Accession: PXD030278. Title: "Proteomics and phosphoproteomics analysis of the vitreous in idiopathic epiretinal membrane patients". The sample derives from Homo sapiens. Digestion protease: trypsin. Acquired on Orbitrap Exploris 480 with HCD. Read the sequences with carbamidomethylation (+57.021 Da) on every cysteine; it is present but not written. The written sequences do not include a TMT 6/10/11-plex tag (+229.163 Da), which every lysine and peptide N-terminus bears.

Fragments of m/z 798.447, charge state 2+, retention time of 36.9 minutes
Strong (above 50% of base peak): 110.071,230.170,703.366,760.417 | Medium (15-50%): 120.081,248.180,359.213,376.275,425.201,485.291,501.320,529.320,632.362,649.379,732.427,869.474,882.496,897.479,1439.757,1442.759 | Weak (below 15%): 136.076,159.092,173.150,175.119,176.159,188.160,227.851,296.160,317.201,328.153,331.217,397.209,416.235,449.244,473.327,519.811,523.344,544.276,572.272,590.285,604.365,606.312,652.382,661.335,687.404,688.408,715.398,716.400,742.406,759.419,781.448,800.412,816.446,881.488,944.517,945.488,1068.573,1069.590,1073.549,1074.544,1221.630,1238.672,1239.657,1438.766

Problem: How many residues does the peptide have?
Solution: 9 residues in total.

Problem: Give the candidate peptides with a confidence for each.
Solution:
1) EGLWTQEFK - confident, 99%

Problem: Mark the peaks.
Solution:
y1: 376.28
y2: 523.34
y3: 652.38
y5: 881.49
b1: 359.21
b2: 416.24
b3: 529.32
b4: 715.40
b5: 816.45
b7: 1073.55
a1: 331.22
a3: 501.32
a4: 687.40
imm F: 120.08
imm W: 159.09
tag ion: 230.17